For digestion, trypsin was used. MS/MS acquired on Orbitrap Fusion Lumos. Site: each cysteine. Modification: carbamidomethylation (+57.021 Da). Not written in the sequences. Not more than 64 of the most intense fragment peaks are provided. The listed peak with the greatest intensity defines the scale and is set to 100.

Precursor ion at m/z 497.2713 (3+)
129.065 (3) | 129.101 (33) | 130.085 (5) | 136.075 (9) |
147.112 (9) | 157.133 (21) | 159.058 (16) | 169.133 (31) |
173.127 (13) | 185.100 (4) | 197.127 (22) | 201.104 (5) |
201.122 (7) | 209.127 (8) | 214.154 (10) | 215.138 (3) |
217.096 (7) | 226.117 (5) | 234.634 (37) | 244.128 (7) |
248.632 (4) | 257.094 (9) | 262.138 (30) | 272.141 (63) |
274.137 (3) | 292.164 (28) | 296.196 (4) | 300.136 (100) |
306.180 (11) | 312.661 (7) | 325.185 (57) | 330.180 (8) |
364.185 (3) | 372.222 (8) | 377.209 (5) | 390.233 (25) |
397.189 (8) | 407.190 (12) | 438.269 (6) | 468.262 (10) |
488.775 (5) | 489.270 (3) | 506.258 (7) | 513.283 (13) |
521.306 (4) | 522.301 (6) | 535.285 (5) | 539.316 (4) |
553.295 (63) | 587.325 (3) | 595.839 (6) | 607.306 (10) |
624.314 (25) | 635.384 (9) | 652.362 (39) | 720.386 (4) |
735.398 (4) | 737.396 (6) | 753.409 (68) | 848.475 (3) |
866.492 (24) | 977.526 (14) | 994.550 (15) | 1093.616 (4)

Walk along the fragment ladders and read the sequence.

The precursor ion (m/z 497.2713, charge 3+) has a neutral mass of 1488.792 Da.

Stepping through the y ions from the C-terminus, beginning from water plus a proton (19.018):
y1 147.112: +128.094 = K
y2 262.138: +115.026 = D
y3 390.233: +128.095 = K
y4 553.295: +163.062 = Y
y5 652.362: +99.067 = V
y6 753.409: +101.047 = T
y7 866.492: +113.083 = L/I
y8 994.550: +128.058 = Q
y9 1093.616: +99.066 = V
Difference between MH+ and the last y ion: 396.18 = a stretch of undetermined residues

b series, N-terminal residue first, counted from a proton (1.007):
b ion 300.136: +299.129 = a stretch of undetermined residues
b ion 397.189: +97.053 = P
b ion 624.314: +227.125 = a gap that could be A + R, or L/I + N, or Q + V
b ion 737.396: +113.082 = L/I

So far the sequence reads {299.129}PVQLTVYKDK, with masses in place of the unread parts. Read L as L or I.

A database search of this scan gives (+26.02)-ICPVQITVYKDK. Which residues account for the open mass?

The gap of 299.129 is (+26.02)-IC(+57.02), calculated 299.130.
The peptide's calculated mass is 1488.801 Da.

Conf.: 0.90
Peak annotations:
129.101	y1-H2O+
130.085	y1-NH3+
136.075	imm. Y
147.112	y1+
169.133	internal PV-CO
173.127	internal TV-CO
197.127	internal PV
201.122	internal TV
215.138	internal IT
244.128	y2-H2O+
262.138	y2+
272.141	a2+
292.164	internal YK
300.136	b2+
325.185	internal PVQ
364.185	internal TVY
372.222	y3-H2O+
377.209	y6++
390.233	y3+
397.189	b3+
407.190	internal YKD
438.269	internal PVQI
488.775	y8-H2O++
489.270	y8-NH3++
506.258	internal VYKD
535.285	y4-H2O+
539.316	internal PVQIT
553.295	y4+
587.325	y10-NH3++
595.839	y10++
624.314	b5+
652.362	y5+
735.398	y6-H2O+
737.396	b6+
753.409	y6+
848.475	y7-H2O+
866.492	y7+
977.526	y8-NH3+
994.550	y8+
1093.616	y9+